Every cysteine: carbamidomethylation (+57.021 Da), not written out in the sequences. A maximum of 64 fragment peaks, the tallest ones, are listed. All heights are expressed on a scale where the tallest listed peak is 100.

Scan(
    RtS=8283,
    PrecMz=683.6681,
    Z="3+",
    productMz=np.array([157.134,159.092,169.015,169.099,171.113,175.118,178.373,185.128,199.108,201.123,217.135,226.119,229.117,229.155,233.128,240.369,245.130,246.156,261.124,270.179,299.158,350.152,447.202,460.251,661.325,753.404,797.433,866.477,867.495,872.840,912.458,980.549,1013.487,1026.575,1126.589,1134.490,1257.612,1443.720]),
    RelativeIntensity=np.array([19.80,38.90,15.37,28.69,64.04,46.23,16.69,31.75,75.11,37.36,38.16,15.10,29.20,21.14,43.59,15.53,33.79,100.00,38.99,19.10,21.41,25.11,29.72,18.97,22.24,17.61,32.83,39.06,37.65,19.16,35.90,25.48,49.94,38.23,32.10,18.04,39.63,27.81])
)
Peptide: TPFPYWMLTDISHVDAR
Match confidence: 0.99
PTMs: none; Share of listed intensity explained: 68%; Bond coverage: 11 of 16; From protein: Type III secretion system flagellar brake protein YcgR PilZN domain-containing protein (Rmet_4508, Q1LEQ3); Species: Cupriavidus metallidurans; Precursor neutral mass: 2047.982 Da; Residues whose order the peaks leave open: T1-P2, F3-Y5, I11-S12, V14-D15
Assignments: 175.118 y1 | 246.156 y2 | 460.251 y4 | 299.158 y5++ | 797.433 y7 | 912.458 y8 | 1013.487 y9 | 1126.589 y10 | 1257.612 y11 | 1443.720 y12 | 199.108 b2 | 171.113 a2 | 201.123 IS internal | 217.135 PF-CO internal | 229.117 DI internal | 233.128 PY-CO internal | 245.130 PF internal | 261.124 PY internal | 350.152 YW internal | 447.202 PYW internal | 159.092 W immonium

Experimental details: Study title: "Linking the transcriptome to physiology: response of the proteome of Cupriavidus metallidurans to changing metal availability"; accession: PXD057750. Sample: Cupriavidus metallidurans CH34. Experimental condition: medium: Tris-buffered mineral salt medium with sodium gluconate. The enzyme used for digestion was trypsin. Instrument: Orbitrap Exploris 480 (fragmentation by HCD).